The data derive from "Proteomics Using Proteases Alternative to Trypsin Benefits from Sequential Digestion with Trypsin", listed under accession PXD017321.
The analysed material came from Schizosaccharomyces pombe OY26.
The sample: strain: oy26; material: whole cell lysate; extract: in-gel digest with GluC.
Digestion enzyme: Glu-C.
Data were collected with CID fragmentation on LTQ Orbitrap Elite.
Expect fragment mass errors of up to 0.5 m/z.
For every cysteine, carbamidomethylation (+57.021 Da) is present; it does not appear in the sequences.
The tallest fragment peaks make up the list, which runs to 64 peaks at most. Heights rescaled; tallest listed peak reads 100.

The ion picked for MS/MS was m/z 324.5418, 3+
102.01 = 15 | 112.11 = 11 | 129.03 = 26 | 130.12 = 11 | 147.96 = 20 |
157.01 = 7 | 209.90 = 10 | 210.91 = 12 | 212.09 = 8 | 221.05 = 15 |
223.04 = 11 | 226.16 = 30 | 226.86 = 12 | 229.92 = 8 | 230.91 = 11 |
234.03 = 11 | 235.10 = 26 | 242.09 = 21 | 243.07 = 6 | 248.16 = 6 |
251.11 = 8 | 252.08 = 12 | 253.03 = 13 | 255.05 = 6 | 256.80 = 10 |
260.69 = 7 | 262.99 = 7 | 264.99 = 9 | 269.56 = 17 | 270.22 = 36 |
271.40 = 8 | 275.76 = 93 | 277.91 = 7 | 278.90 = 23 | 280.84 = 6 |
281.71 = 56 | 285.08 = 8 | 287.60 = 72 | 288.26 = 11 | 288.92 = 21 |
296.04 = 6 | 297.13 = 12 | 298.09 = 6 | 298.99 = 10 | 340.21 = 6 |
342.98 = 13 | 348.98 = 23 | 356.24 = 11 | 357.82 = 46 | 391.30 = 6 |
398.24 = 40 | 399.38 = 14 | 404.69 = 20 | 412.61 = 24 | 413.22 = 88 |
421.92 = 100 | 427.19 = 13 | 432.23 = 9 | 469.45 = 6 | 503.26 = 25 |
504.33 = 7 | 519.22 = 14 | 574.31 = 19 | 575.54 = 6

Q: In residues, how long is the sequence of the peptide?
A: It has 8 residues.

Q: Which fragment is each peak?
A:
ion	m/z
a1	129.03
y1	147.96
b4++ or y6+++	235.10
y4++ or b2-H2O	252.08
b2	270.22
b7+++	275.76
y5++	287.60
b6++	348.98
b3	398.24
b3 13C	399.38
b7++	413.22
y3	432.23
y4	503.26
y4 13C	504.33
y5	574.31

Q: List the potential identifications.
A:
1. RLKAARKE	high